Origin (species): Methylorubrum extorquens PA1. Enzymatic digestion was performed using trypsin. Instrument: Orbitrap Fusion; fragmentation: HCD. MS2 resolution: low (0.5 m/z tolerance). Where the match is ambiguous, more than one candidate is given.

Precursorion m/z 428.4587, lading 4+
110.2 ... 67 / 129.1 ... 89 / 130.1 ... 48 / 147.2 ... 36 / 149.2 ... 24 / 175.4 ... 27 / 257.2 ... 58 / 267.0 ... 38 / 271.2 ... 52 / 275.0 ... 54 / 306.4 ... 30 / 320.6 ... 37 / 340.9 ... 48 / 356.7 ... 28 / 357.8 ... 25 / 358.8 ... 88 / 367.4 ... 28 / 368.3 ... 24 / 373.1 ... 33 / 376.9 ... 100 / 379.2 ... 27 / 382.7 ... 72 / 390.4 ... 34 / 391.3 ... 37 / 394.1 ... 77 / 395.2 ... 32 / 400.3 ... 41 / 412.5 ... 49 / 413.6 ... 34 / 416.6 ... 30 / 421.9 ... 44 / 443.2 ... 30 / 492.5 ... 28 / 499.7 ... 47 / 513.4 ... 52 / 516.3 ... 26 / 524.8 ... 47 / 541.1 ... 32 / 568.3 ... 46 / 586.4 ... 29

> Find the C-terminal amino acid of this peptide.
Lysine, written K.

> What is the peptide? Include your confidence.
#1 HHHEVASAQHELGMK (confidence 99%)

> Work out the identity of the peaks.
Imm-H at 110.2, y1 at 147.2, b4 2+ at 271.2, b2 at 275.0, b10 3+ at 379.2, y7 2+ at 421.9, b4 at 541.1

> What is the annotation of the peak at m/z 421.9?
The signal at m/z 421.9 corresponds to y7 2+, namely the last 7 residues (QHELGMK), charge 2+.

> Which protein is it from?
Glutamine synthetase (glnA, A0A1S1P5A7), residues 211 to 225.

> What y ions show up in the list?
y1 and y7.